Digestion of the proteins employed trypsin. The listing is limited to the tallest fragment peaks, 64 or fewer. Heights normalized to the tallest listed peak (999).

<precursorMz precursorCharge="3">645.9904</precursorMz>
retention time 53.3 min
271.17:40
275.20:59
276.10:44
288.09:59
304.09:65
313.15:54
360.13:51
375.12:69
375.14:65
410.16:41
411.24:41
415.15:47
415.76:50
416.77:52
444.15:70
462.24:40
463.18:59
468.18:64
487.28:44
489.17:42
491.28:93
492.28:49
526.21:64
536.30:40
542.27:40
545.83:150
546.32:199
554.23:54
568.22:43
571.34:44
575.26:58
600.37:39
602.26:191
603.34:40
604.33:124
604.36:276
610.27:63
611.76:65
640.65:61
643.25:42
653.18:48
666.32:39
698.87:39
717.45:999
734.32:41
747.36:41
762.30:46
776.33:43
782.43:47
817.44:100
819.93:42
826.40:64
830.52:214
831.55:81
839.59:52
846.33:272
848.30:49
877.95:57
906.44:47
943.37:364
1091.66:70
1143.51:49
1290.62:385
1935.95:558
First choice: (+43.01)-MEANLEDPYILITDKK
Confidence: 85%
Chemical formula: C85H138N20O29S; Calculated monoisotopic mass: 1934.9659 Da; Precursor error: -8.5 ppm; Share of listed intensity explained: 44%; Bonds covered: 11 of 15; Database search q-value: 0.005; Order taken from the database: M1-A3, T13-D14
Annotated peaks: [(717.45, "y6"), (943.37, "b8"), (604.36, "y5"), (846.33, "b7"), (830.52, "y7"), (602.26, "b5"), (545.83, "y9^2"), (491.28, "y4"), (375.14, "b3"), (275.20, "y2"), (276.10, "a2"), (489.17, "b4"), (603.34, "y10^2"), (600.37, "int. PYILI")]